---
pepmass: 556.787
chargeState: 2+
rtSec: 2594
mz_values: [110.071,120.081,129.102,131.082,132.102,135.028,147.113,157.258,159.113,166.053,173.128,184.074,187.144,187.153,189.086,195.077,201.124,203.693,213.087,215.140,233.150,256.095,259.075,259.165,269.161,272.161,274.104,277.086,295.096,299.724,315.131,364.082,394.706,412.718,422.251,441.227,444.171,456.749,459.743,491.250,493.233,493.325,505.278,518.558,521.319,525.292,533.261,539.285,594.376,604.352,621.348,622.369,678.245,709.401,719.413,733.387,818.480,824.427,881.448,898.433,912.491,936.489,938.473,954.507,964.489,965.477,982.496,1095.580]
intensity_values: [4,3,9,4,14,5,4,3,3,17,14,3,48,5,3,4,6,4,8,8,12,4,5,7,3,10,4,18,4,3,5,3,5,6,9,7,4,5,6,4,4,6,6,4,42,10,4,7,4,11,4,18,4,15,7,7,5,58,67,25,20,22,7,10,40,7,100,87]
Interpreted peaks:
mz,ion
166.053,y_1
295.096,y_2
493.233,y_4
898.433,y_7
215.140,b_2
719.413,b_6
818.480,b_7
277.086,y_2-H2O
187.144,a_2
Best candidate: TINKYVVEM(ox) (prob. 98%)
PTMs: oxidation on M9; Elemental formula: C49H81N11O16S; Explained intensity: 15%; Backbone bonds with an ion: 5 of 8; Protein: Fibronectin type-III domain-containing protein 3A (FNDC3A, Q9Y2H6)

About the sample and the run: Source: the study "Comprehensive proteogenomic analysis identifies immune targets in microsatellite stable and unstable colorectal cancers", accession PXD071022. The origin of the sample is Homo sapiens. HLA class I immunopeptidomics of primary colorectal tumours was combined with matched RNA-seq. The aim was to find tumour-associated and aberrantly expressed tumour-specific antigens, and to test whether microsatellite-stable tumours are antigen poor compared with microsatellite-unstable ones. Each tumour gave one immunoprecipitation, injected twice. These peptides were analyzed without prior protease digestion. Measurements were performed with Orbitrap Ascend as the instrument.